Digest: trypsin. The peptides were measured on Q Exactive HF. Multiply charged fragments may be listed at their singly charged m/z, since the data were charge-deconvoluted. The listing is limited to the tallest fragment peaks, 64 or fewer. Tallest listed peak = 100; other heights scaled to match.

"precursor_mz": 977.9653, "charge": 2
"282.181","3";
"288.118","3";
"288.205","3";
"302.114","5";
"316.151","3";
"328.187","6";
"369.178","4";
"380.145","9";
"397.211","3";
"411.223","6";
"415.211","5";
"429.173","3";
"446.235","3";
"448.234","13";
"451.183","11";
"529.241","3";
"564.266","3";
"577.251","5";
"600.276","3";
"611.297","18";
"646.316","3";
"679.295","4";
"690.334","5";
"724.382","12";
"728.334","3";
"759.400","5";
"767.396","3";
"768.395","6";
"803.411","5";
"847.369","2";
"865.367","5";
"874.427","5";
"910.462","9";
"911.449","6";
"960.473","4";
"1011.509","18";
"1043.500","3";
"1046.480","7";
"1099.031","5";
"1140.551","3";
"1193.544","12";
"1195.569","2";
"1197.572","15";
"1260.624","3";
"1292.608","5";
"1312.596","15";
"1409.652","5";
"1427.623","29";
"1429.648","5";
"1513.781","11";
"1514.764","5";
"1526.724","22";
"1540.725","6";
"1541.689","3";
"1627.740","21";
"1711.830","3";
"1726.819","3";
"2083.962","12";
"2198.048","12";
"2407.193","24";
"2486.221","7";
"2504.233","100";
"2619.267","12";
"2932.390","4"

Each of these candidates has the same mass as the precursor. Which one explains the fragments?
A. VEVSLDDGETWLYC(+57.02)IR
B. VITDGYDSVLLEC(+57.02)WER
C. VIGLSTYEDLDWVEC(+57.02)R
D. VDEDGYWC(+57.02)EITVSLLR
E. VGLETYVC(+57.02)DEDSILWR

The answer is A. A count of matched b and y ions gives 13 for A, 1 for B, 0 for C, 1 for D and 3 for E.

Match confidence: very strong
Ion assignments: 288.118 [int. GET]; 288.205 [y2]; 316.151 [int. EVS]; 328.187 [b3]; 397.211 [b4-H2O]; 448.234 [y3]; 611.297 [y4]; 724.382 [y5]; 910.462 [y6]; 1011.509 [y7]; 1140.551 [y8]; 1197.572 [y9]; 1312.596 [y10]; 1427.623 [y11]; 1627.740 [y13]; 1726.819 [y14]